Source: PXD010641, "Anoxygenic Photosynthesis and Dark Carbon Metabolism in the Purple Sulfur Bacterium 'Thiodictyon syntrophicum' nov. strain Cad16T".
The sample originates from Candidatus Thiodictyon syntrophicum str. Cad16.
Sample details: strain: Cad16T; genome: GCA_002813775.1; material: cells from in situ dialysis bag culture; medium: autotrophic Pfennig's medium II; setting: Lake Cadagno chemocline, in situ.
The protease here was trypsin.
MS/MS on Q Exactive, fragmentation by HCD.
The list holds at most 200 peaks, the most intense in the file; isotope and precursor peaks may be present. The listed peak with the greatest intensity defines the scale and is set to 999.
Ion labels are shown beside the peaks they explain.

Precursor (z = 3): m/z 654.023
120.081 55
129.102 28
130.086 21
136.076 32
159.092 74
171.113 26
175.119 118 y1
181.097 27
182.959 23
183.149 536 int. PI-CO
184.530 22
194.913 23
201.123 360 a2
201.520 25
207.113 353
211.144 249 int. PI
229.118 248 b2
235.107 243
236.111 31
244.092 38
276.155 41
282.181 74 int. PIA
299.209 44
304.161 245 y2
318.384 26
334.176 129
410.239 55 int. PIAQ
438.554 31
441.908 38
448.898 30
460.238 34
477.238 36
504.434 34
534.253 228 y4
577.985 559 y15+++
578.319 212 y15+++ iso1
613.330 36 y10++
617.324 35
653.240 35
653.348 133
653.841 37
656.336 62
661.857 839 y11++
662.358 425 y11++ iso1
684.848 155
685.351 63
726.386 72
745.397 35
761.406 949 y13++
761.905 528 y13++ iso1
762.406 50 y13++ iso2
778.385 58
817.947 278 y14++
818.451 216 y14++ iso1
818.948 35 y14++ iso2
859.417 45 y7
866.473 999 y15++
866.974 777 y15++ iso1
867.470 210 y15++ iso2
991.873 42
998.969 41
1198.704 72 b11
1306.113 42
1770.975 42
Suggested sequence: VEPIAQPPIRPIDTEER (secure)
Modified residues: none | Chemical formula: C86H142N24O28 | Intensity explained: 78% | Neutral mass: 1959.047 Da | Order not shown by the fragments: V1-E2, A5-Q6, P8-R10, I12-D13, T14-E15